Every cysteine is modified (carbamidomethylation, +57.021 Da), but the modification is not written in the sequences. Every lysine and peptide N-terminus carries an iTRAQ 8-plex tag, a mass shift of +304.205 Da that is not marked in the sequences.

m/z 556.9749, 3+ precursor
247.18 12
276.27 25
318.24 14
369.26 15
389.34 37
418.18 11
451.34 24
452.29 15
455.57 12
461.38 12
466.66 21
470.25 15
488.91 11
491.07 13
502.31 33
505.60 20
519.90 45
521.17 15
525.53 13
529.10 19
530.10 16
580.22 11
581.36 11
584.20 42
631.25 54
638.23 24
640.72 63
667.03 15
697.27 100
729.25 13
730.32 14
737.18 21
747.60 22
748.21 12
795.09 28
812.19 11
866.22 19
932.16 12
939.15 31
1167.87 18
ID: FGEVSDVEIITR [0.99]
PTMs: only the fixed ones
Bonds covered: 8 of 11
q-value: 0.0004
From protein: Nucleolar protein 8 (Nol8, A0A1W2Q629)
Residues: 55-66
Residues whose order the peaks leave open: F1-E3, S5-D6
Peak assignments: y(2) = 276.27, y(3) = 389.34, b(6)-H2O^2 = 461.38, y(8)^2 = 466.66, b(6)^2 = 470.25, y(4) = 502.31, b(7)^2 = 519.90, b(8)^2 = 584.20, y(5) = 631.25, b(3) = 638.23, b(9)^2 = 640.72, b(10)^2 = 697.27, y(6) = 730.32, b(11)^2 = 748.21

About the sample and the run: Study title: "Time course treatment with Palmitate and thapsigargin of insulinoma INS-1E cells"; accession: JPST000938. The sample comes from Rattus rattus. Conditions of this sample: material: INS-1E insulinoma cells; strain: INS-1E. The enzyme used for digestion was trypsin. Setup: LTQ Orbitrap Velos, CID. MS2 resolution: low (0.5 m/z tolerance).